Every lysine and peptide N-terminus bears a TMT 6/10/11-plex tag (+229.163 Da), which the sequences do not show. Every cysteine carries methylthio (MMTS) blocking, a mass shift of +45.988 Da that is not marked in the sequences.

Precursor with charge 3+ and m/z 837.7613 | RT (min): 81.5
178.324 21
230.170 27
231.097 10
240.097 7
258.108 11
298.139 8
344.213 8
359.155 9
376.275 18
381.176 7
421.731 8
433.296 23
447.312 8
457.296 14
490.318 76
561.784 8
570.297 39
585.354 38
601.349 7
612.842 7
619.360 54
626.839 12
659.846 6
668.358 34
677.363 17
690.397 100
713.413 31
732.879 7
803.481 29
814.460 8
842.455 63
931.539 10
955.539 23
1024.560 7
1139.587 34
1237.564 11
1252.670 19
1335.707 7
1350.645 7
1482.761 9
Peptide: NLQQEIS[Phospho]DLTEQIAEGGK, very high, 99%
Mods: phosphorylation on S7; Chemical formula: C98[13C]8H178N25[15N]2O40P; Calculated mass: 2510.2671 Da; Bond coverage: 15 of 17; Precursor neutral mass: 2510.262 Da; Order not shown by the fragments: S7-D8, T10-E11
What each peak is: 230.17 whole tag, 231.10 internal TE, 240.10 internal QE-H2O, 258.11 internal QE, 344.21 b1, 359.16 internal TEQ, 376.28 y1, 433.30 y2, 457.30 b2, 490.32 y3, 585.35 b3, 601.35 y4-H2O, 619.36 y4, 690.40 y5, 713.41 b4, 803.48 y6, 814.46 a5, 842.46 b5, 931.54 y7, 955.54 b6, 1024.56 b7-H3PO4, 1139.59 b8-H3PO4, 1237.56 b8, 1252.67 b9-H3PO4, 1350.65 b9, 1482.76 b11-H3PO4

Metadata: The analysed material came from Mus musculus. Sample details: strain: C57BL/6J; material: quadriceps muscle; extract: TiO2 phosphopeptide enrichment (acetyl-lysine flow-through); sex: female; mixed groups: young, aged, aged + Corylin, pooled reference. The protein sample was treated with trypsin for digestion. Recorded on Orbitrap Fusion Lumos.